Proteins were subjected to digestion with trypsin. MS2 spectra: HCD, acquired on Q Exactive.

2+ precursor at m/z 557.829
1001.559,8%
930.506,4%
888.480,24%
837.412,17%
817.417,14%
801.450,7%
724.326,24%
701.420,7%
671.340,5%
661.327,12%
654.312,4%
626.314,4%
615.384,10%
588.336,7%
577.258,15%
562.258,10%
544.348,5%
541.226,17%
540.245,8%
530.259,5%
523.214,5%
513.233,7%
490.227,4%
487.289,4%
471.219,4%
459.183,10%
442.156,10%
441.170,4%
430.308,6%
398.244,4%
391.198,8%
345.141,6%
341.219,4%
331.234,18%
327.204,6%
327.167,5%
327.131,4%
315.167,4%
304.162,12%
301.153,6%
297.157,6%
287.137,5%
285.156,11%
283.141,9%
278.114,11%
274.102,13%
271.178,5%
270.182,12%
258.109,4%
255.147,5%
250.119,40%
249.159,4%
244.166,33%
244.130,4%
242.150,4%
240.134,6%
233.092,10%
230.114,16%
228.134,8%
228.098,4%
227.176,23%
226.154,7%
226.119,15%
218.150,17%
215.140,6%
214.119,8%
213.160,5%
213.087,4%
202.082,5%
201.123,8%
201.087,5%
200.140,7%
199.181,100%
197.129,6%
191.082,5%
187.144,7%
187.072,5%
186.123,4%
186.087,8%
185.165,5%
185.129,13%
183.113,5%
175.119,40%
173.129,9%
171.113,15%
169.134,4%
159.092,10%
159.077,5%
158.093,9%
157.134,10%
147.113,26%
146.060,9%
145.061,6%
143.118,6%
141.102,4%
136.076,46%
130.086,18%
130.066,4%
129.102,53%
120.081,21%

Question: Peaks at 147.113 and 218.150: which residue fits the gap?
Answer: It works out to 71.037, which fits alanine (A) (residue mass 71.037).

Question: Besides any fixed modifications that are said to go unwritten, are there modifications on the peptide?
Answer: No modification to report.

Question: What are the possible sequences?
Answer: LLSGEANVIAK 99%

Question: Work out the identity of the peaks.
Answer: 199.181 (a2+), 129.102 (y1-H2O+), 147.113 (y1+), 888.480 (y9+), 227.176 (b2+), 331.234 (y3+), 130.086 (y1-NH3+), 218.150 (y2+), 274.102 (internal SGE), 285.156 (internal ANV), 615.384 (y6+), 1001.559 (y10+), 201.123 (y2-NH3+), 200.140 (y2-H2O+), 801.450 (y8+), 327.204 (internal NVI), 345.141 (internal SGEA), 430.308 (y4+), 544.348 (y5+), 398.244 (internal ANVI), 258.109 (internal GEA)
Likely also present: IAIGVVGSNER (2+), giving 175.119 (y1+), 185.129 (b2+), 304.162 (y2+), 562.258 (y5+), 661.327 (y6+), 817.417 (y8+), 930.506 (y9+)